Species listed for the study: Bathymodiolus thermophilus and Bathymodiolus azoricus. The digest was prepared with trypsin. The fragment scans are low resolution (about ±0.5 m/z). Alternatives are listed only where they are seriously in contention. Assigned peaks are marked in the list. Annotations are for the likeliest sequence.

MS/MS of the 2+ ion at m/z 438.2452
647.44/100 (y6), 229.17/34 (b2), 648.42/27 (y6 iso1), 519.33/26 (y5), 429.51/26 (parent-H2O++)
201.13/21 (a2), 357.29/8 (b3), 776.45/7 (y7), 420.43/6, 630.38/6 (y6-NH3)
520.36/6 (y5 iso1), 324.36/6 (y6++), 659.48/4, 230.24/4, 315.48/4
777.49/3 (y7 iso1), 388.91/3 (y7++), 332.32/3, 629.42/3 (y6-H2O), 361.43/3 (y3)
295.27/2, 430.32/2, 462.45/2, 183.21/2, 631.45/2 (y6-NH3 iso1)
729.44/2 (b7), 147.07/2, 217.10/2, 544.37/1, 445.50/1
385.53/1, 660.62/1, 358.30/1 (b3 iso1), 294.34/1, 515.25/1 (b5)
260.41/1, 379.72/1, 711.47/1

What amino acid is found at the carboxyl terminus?
The residue is lysine (K).

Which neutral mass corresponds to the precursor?
That works out to 874.476 Da: (m/z − 1.00728) × 2.

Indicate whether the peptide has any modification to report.
Nope.

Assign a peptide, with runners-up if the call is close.
VEQGTTLK
Confidence: confident, 99%

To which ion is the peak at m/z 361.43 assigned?
At m/z 361.43 the ion is y3, which denotes the last 3 residues (TLK), charge 1+.

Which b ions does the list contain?
b2, b3, b5 and b7.

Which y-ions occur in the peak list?
y3, y5, y6 and y7.

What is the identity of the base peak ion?
That peak, m/z 647.44, is y6: the last 6 residues (QGTTLK), charge 1+.